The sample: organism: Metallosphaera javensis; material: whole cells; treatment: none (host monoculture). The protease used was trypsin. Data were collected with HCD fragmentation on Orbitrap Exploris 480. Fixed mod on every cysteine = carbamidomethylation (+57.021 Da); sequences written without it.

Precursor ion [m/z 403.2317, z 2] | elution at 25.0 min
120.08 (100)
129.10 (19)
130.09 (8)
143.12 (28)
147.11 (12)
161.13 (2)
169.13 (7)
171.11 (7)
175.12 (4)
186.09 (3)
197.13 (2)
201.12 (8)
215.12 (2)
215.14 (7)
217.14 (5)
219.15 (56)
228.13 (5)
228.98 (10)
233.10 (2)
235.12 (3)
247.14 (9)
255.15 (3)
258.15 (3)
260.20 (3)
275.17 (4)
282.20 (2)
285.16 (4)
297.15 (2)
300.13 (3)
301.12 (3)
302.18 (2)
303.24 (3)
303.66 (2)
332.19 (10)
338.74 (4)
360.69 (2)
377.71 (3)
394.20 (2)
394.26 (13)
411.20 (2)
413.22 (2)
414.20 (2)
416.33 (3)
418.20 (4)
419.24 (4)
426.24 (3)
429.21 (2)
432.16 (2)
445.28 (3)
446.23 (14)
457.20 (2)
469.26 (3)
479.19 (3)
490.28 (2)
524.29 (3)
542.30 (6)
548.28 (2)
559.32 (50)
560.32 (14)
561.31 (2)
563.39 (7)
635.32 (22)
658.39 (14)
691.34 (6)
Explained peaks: 147.11 y1 | 275.17 y2 | 332.19 y3 | 446.23 y4 | 559.32 y5 | 658.39 y6 | 247.14 b2 | 129.10 y1-H2O | 130.09 y1-NH3 | 258.15 y2-NH3 | 429.21 y4-NH3 | 542.30 y5-NH3 | 219.15 a2 | 186.09 internal GQ | 228.13 internal LN | 285.16 internal LNG | 300.13 internal NGQ | 413.22 internal LNGQ | 120.08 Imm-F
Proposed peptide: FVLNGQK
Estimated probability: 0.99
Modified residues: none
Chemical formula: C37H60N10O10
Monoisotopic mass: 804.4494 Da
Intensity explained: 60%
Cleavages seen: 6 of 6
Precursor neutral mass: 804.449 Da